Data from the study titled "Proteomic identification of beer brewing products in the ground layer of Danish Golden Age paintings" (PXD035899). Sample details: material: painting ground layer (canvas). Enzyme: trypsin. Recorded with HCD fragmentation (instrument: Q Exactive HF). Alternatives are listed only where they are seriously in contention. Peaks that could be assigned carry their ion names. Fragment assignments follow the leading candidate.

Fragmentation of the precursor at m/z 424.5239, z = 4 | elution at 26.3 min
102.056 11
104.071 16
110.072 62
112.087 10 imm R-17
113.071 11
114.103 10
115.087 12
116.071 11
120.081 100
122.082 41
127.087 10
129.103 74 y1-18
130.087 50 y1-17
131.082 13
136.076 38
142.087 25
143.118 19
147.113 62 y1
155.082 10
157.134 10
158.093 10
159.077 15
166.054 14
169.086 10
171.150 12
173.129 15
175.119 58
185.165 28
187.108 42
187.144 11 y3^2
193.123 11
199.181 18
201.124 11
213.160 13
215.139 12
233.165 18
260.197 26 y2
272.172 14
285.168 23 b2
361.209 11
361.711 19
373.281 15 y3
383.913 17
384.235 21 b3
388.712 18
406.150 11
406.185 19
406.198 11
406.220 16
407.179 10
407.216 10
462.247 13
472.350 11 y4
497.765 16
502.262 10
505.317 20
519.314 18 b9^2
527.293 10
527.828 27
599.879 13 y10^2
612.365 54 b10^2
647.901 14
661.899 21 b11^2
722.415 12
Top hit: RQVLIRPSSK(cm)VIIK
Estimated confidence: 35%
Other contenders: RQVLLRPSSK(cm)VIIK (confidence 35%)
The I/L forms fit the peaks equally well.